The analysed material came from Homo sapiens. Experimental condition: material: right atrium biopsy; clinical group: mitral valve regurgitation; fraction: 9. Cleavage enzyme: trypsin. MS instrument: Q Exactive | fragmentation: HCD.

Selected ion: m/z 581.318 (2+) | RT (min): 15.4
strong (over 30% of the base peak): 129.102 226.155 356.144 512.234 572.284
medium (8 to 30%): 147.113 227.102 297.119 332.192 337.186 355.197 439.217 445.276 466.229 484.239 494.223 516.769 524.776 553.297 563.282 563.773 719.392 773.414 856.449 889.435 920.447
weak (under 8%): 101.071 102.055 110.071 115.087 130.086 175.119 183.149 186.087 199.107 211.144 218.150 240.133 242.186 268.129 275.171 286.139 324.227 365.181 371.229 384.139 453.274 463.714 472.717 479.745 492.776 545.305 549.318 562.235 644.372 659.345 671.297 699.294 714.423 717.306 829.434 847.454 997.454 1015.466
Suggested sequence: LKM[Oxidation]EVEQLR
Estimated probability: 90%
Modifications: oxidation on M3
Formula: C49H88N14O16S
Matched intensity: 15%
Organism: Homo sapiens
Neutral mass: 1160.621 Da
Annotation: 175.119 y1, 545.305 y4, 644.372 y5, 773.414 y6, 920.447 y7, 524.776 y8^2, 242.186 b2, 856.449 y7-CH4SO, 492.776 y8-CH4SO^2, 365.181 b6-NH3^2, 549.318 precursor-CH4SO^2, 101.071 immonium Q, 102.055 immonium E